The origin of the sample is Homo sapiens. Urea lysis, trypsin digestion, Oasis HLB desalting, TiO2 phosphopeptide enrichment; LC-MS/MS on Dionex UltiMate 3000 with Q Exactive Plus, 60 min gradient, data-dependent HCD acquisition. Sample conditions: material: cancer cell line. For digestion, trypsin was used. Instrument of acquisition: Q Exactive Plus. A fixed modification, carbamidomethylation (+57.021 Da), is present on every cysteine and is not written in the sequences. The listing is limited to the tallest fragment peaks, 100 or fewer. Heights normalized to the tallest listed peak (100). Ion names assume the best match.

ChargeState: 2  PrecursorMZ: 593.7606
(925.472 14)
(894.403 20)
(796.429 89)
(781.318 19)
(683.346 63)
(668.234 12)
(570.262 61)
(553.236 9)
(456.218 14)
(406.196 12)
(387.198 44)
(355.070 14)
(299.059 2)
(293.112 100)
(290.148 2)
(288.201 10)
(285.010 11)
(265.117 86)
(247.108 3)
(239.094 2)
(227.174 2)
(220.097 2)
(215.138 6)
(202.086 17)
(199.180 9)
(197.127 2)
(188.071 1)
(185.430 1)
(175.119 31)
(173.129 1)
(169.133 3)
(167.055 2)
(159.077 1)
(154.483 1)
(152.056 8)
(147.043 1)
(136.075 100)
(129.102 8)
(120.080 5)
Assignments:
mz,ion
175.119,y1+ +R
290.148,y2+ +D
387.198,y3+ +P
668.234,y5+ +NS[Phospho]
781.318,y6+ +L
894.403,y7+ +I
293.112,b2+ +YE
406.196,b3+ +I
456.218,y4-H3PO4+
570.262,y5-H3PO4+
683.346,y6-H3PO4+
796.429,y7-H3PO4+
925.472,y8-H3PO4+
265.117,a2+
199.180,int(IL-CO)
227.174,int(IL)
136.075,Y immonium
Peptide call: YEILNS[Phospho]PDR
ID confidence: 99%
Modifications: phosphorylation on S6
Molecular formula: C48H76N13O20P
Calculated mass: 1185.5067 Da
Explained intensity: 86%
Protein: 14-3-3 protein epsilon (YWHAE, P62258)
Position in protein: 182-190
Precursor neutral mass: 1185.507 Da
Termini: one end was not made by the enzyme
Stretches of unproven order: Y1-E2, N5-S6